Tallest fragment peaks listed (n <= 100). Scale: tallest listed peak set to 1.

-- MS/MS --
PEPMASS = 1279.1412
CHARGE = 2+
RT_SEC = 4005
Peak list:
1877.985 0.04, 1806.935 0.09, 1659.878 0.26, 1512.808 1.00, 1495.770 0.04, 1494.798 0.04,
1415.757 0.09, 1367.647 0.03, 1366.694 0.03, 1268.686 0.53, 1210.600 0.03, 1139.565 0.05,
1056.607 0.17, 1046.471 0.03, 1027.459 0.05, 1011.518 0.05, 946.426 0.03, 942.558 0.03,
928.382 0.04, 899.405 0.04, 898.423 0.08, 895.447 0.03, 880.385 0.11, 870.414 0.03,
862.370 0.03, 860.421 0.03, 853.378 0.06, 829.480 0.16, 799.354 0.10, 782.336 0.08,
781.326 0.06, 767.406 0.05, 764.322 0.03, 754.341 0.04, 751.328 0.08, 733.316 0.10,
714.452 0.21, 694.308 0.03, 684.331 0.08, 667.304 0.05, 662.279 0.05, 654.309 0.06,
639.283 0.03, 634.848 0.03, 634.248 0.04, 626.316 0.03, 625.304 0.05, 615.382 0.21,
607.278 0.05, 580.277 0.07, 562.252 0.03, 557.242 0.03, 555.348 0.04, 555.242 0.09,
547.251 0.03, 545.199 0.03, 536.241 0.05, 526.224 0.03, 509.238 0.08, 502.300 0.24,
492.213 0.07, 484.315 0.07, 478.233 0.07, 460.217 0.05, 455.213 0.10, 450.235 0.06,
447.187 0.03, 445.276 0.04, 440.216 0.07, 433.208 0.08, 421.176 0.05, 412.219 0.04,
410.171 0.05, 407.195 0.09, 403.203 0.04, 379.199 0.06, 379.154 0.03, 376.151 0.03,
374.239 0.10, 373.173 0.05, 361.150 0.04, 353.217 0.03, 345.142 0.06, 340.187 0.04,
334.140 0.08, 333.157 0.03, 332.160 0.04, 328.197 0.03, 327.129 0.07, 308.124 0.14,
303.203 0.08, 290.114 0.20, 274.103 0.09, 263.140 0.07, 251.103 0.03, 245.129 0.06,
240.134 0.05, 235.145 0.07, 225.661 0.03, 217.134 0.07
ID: GSYVASDAFFPFPDNIDVLGAAGVK 99%
Mods: none
Formula: C119H173N27O36
Calculated mass: 2556.2537 Da
Error: +5.5 ppm
Share of listed intensity explained: 69%
Precursor neutral mass: 2556.268 Da
Order not fixed by the main ion series: G1-Y3, S6-D7, P13-D14, G23-K25
Identified fragments: {"internal FP-CO": 217.134, "internal YV-CO": 235.145, "internal FP": 245.129, "internal SY": 251.103, "internal YV": 263.140, "internal ASD": 274.103, "b3-H2O": 290.114, "y3": 303.203, "b3": 308.124, "internal PDN": 327.129, "internal DAF": 334.140, "internal ASDA": 345.142, "internal VASD": 373.173, "y4": 374.239, "a4": 379.199, "b4": 407.195, "internal PDNI": 440.216, "y5": 445.276, "a5": 450.235, "b5-H2O": 460.217, "b5": 478.233, "y6": 502.300, "b6-H2O": 547.251, "internal PDNID": 555.242, "y7": 615.382, "y13++": 634.848, "internal PDNIDV": 654.309, "b7-H2O": 662.279, "internal PFPDNI": 684.331, "y8": 714.452, "b8-H2O": 733.316, "b8": 751.328, "y9": 829.480, "b9-H2O": 880.385, "y10": 942.558, "b10-H2O": 1027.459, "y11": 1056.607, "y13": 1268.686, "y14": 1415.757, "y15-H2O": 1494.798, "y15-NH3": 1495.770, "y15": 1512.808, "y16": 1659.878, "y17": 1806.935, "y18": 1877.985}

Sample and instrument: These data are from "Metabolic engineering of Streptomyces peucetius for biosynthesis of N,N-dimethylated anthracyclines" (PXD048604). The biological material was derived from Streptomyces peucetius subsp. caesius. Protease used: trypsin. Spectra from Q Exactive HF, fragmentation method HCD.